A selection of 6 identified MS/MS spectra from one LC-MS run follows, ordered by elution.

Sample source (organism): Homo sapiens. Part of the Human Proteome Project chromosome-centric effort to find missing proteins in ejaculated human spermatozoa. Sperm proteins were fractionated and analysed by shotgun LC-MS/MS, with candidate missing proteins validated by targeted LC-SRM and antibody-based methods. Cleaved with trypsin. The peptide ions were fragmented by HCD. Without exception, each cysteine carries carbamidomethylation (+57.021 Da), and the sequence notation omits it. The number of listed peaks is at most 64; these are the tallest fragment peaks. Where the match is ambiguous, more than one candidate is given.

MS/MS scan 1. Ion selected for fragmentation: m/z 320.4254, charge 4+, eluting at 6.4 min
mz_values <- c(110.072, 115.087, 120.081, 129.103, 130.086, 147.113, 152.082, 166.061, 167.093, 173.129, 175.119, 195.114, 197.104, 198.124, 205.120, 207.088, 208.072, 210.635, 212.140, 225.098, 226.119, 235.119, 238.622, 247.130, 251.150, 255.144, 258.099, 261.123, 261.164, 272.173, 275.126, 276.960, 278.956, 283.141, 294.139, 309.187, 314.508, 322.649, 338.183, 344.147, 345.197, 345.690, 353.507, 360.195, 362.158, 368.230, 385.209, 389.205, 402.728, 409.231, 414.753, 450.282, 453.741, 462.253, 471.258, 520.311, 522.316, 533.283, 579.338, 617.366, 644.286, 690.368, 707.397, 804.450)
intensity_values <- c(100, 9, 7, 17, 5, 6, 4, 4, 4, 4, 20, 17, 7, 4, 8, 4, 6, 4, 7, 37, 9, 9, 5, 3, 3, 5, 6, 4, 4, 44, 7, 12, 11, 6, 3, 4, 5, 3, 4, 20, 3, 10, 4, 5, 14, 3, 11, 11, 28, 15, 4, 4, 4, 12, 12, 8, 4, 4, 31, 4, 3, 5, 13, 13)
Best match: ISHHPQGLHPR
Estimated confidence: 0.99
Monoisotopic mass: 1277.6741 Da
Protein match: Spermatogenesis-associated protein 31E1 (SPATA31E1, Q6ZUB1)
Order taken from the database: none
Identified fragments: 110.072 (imm. H), 173.129 (a2), 175.119 (y1), 197.104 (int(SH-CO)), 198.124 (int(PQ-CO)), 205.120 (y3++), 207.088 (int(SH-H2O)), 225.098 (int(SH)), 226.119 (int(PQ)), 235.119 (int(HP)), 247.130 (int(HH-CO)), 251.150 (int(LH)), 255.144 (y2-NH3), 272.173 (y2), 275.126 (int(HH)), 283.141 (int(PQG)), 314.508 (y8+++), 338.183 (b3), 344.147 (int(SHH-H2O)), 345.690 (y6-NH3++), 360.195 (y9+++), 362.158 (int(SHH)), 389.205 (y10+++), 402.728 (y7++), 409.231 (y3), 471.258 (y8++), 522.316 (y4), 533.283 (int(PQGLH)), 579.338 (y5), 690.368 (y6-NH3), 707.397 (y6), 804.450 (y7)

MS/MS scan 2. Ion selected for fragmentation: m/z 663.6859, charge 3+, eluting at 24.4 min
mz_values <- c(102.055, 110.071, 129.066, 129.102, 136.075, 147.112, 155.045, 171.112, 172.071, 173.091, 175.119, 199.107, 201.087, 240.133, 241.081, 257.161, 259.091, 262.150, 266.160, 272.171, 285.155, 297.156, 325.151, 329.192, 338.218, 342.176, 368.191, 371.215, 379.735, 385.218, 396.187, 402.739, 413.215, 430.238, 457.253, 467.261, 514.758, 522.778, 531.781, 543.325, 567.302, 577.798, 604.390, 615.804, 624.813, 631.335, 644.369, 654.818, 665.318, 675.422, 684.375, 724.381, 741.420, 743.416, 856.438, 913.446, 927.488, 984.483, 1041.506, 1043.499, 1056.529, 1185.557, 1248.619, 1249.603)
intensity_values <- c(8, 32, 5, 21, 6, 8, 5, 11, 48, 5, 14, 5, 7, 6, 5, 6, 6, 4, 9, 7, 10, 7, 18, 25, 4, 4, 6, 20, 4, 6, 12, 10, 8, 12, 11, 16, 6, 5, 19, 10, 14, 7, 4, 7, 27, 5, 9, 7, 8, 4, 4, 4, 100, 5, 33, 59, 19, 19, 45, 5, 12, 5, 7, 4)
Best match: HKKPLAEEEADPTLTGPR
Estimated confidence: 0.99
Monoisotopic mass: 1988.0327 Da
Protein match: Uncharacterized protein CFAP92 (CFAP92, Q9ULG3)
Order taken from the database: H1-K2, K3-L5
Identified fragments: 102.055 (imm. E), 110.071 (imm. H), 171.112 (int(PT-CO)), 173.091 (int(AE-CO)), 175.119 (y1), 199.107 (int(PT)), 201.087 (int(AE)), 241.081 (int(EE-H2O)), 259.091 (int(EE)), 266.160 (b2), 272.171 (y2), 329.192 (y3), 338.218 (b6++), 371.215 (y7++), 402.739 (b7++), 413.215 (y4-NH3), 430.238 (y4), 467.261 (b8++), 522.778 (b9-H2O++), 531.781 (b9++), 543.325 (y5), 567.302 (b10++), 604.390 (b5), 615.804 (b11-H2O++), 624.813 (b11++), 644.369 (y6), 675.422 (b6), 741.420 (y7), 927.488 (y9), 1056.529 (y10), 1248.619 (b11)

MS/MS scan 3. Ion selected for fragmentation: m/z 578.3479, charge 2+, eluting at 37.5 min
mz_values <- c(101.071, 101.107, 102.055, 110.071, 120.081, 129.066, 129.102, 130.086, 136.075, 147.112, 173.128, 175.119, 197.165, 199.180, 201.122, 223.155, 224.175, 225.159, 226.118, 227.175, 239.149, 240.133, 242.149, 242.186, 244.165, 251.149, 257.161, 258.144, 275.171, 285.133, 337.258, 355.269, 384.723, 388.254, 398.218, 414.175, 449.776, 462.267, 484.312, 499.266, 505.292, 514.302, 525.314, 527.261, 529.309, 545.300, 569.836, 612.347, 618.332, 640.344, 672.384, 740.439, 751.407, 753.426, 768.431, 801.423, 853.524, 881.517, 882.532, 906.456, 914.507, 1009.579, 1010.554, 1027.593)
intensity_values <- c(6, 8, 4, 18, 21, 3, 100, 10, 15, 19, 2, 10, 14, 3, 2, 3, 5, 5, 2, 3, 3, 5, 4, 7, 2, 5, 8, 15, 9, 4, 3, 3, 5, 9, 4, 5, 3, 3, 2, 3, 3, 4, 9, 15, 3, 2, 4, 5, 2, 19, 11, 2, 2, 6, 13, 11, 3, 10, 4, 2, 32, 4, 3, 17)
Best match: KLLEFHIQK
Estimated confidence: 0.99
Monoisotopic mass: 1154.6812 Da
Order taken from the database: none
Identified fragments: 101.071 (imm. Q), 101.107 (a1), 102.055 (imm. E), 110.071 (imm. H), 120.081 (imm. F), 129.102 (y1-H2O), 130.086 (y1-NH3), 147.112 (y1), 199.180 (int(LL-CO)), 223.155 (int(HI-CO)), 224.175 (b2-H2O), 225.159 (b2-NH3), 227.175 (int(LL)), 242.149 (int(IQ)), 242.186 (b2), 251.149 (int(HI)), 257.161 (y2-H2O), 258.144 (y2-NH3), 275.171 (y2), 285.133 (int(FH)), 337.258 (b3-H2O), 355.269 (b3), 384.723 (b6++), 388.254 (y3), 398.218 (int(FHI)), 414.175 (int(EFH)), 484.312 (b4), 505.292 (b8++), 514.302 (y8++), 525.314 (y4), 527.261 (int(LEFH)), 569.836 (precursor-NH3++), 672.384 (y5), 740.439 (a6), 751.407 (b6-NH3), 768.431 (b6), 801.423 (y6), 853.524 (a7), 881.517 (b7), 914.507 (y7), 1009.579 (b8), 1010.554 (y8-NH3), 1027.593 (y8)

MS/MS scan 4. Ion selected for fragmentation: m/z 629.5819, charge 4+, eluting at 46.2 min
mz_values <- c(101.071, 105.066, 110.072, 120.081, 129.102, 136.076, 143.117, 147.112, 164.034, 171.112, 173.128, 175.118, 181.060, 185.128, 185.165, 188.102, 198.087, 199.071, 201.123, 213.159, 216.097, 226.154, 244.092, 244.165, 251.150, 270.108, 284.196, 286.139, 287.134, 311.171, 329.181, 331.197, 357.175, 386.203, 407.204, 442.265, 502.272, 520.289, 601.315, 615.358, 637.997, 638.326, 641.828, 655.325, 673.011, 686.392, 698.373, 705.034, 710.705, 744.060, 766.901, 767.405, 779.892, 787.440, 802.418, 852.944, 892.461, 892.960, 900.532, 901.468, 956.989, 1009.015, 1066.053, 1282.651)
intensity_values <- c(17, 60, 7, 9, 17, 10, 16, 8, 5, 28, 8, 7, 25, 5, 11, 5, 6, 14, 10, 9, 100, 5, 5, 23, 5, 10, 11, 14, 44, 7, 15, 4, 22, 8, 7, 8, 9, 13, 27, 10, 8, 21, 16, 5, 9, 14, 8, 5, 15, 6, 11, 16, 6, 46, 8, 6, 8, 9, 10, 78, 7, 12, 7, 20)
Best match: SQAVLSQPTAHLPQERPASWSPK
Estimated confidence: 0.99
Monoisotopic mass: 2514.2979 Da
Protein match: Spermatogenesis-associated protein 31E1 (SPATA31E1, Q6ZUB1)
Order taken from the database: S1-Q2, S6-Q7, P13-W20
Identified fragments: 101.071 (imm. Q), 110.072 (imm. H), 129.102 (y1-H2O), 143.117 (int(AV-CO)), 147.112 (y1), 171.112 (int(AV)), 173.128 (int(LS-CO)), 185.165 (int(VL-CO)), 188.102 (a2), 198.087 (b2-H2O), 199.071 (b2-NH3), 201.123 (int(LS)), 213.159 (int(VL)), 216.097 (b2), 226.154 (y2-H2O), 244.165 (y2), 251.150 (int(HL)), 270.108 (b3-NH3), 284.196 (int(AVL)), 287.134 (b3), 311.171 (int(LSQ-H2O)), 329.181 (int(LSQ)), 331.197 (y3), 386.203 (b4), 407.204 (int(PTAH)), 520.289 (int(PTAHL)), 601.315 (y16+++), 641.828 (y11++), 673.011 (y18+++), 698.373 (y12++), 710.705 (y19+++), 766.901 (y13++), 767.405 (y21+++), 802.418 (y14++), 852.944 (y15++), 892.461 (y16-H2O++), 892.960 (y16-NH3++), 901.468 (y16++), 956.989 (y17-NH3++), 1009.015 (y18++), 1282.651 (y11)

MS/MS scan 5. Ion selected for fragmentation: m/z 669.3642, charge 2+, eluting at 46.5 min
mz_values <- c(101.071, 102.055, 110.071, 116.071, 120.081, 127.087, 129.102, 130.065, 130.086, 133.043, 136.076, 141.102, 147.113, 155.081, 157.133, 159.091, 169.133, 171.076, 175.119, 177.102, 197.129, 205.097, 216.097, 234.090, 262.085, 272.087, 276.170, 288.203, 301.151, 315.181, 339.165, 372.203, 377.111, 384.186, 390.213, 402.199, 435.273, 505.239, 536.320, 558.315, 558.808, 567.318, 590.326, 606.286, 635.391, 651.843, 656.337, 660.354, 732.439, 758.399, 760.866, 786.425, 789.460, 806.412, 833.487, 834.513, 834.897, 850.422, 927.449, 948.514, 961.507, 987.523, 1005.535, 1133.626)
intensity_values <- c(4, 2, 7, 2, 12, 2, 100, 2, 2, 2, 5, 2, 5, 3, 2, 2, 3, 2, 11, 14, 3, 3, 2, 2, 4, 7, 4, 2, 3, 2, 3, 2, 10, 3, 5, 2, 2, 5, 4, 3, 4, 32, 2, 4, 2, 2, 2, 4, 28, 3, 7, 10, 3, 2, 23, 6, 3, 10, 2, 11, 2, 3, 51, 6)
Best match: GFKGDTPVTFIR
Estimated confidence: 0.99
Monoisotopic mass: 1336.7139 Da
Protein match: Cilia- and flagella-associated protein 70 (CFAP70, Q5T0N1)
Order taken from the database: G1-F2
Identified fragments: 120.081 (imm. F), 169.133 (int(PV-CO)), 175.119 (y1), 177.102 (a2), 197.129 (int(PV)), 205.097 (b2), 276.170 (int(FK)), 288.203 (y2), 301.151 (int(KGD)), 315.181 (b3-H2O), 372.203 (b4-H2O), 390.213 (b4), 402.199 (int(KGDT)), 435.273 (y3), 505.239 (b5), 536.320 (y4), 558.315 (y10-H2O++), 558.808 (y10-NH3++), 567.318 (y10++), 606.286 (b6), 635.391 (y5), 660.354 (precursor-H2O++), 732.439 (y6), 833.487 (y7), 948.514 (y8), 987.523 (y9-H2O), 1005.535 (y9), 1133.626 (y10)

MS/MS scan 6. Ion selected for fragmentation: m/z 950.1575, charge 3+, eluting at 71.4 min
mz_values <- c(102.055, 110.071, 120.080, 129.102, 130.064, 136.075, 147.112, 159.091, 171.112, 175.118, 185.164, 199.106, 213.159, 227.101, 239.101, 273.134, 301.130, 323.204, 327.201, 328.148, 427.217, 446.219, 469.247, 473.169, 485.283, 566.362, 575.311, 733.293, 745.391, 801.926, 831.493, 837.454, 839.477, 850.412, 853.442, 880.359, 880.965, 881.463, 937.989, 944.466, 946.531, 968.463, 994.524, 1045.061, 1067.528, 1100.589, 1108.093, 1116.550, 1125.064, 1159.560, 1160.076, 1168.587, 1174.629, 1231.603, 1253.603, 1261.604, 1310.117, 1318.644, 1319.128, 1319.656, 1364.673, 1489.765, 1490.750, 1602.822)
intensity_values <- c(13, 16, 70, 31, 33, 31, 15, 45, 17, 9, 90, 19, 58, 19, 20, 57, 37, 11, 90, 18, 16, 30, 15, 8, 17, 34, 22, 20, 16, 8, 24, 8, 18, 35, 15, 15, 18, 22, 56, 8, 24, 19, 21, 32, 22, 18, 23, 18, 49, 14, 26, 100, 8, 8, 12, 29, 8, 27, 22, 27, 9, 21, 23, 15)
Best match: LVNWSCTLNSAISDIEVDKKELTGR
Estimated confidence: 0.99
Monoisotopic mass: 2847.4437 Da
Protein match: Valine--tRNA ligase (VARS1, P26640)
Order taken from the database: L1-V2, S13-I15, E16-V17, E21-G24
Identified fragments: 102.055 (imm. E), 159.091 (imm. W), 175.118 (y1), 185.164 (a2), 213.159 (b2), 273.134 (int(NW-CO)), 301.130 (int(NW)), 327.201 (b3), 575.311 (y5), 745.391 (y13++), 801.926 (y14++), 831.493 (y7), 837.454 (y15++), 880.965 (y16++), 881.463 (y16++ iso1), 937.989 (y17++), 944.466 (precursor-NH3+++), 946.531 (y8), 994.524 (y18++), 1045.061 (y19++), 1116.550 (y20-NH3++), 1125.064 (y20++), 1159.560 (y21-H2O++), 1160.076 (y21-NH3++), 1168.587 (y21++), 1174.629 (y10), 1261.604 (y22++), 1310.117 (y23-NH3++), 1318.644 (y23++), 1489.765 (y13)